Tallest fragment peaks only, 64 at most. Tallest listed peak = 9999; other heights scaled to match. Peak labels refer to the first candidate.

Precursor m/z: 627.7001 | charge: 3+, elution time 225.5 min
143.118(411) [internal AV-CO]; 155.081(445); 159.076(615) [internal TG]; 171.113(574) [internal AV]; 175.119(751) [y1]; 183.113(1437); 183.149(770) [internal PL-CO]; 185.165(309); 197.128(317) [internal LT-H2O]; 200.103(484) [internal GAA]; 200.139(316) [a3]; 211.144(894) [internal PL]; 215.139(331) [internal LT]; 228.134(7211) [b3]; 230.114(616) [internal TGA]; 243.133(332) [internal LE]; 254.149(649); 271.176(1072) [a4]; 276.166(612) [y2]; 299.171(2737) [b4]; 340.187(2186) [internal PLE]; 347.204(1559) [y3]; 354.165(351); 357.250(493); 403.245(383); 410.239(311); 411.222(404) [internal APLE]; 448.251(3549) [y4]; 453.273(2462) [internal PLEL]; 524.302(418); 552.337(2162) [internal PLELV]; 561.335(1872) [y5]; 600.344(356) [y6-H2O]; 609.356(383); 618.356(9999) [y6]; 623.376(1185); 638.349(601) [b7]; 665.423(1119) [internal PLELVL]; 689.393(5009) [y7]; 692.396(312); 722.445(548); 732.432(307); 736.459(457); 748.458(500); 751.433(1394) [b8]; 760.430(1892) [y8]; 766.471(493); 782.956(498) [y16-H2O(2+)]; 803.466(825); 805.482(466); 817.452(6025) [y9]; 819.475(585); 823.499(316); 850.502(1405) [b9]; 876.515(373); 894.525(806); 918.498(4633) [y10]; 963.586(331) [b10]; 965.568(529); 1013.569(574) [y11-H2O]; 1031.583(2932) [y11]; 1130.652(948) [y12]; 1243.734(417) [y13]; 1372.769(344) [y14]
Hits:
- GAVAPLELVLTGAAGLTATR 0.99
Mods: none; Theoretical neutral mass: 1880.0731 Da; Intensity explained: 85%; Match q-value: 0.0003; Residues whose order the peaks leave open: G1-V3, P5-L6

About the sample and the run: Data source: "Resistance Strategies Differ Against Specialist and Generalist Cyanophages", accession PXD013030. Sample details: organism: Synechococcus; treatment: cyanophage infection. The enzyme used for digestion was trypsin. Data were collected with HCD fragmentation on Q Exactive.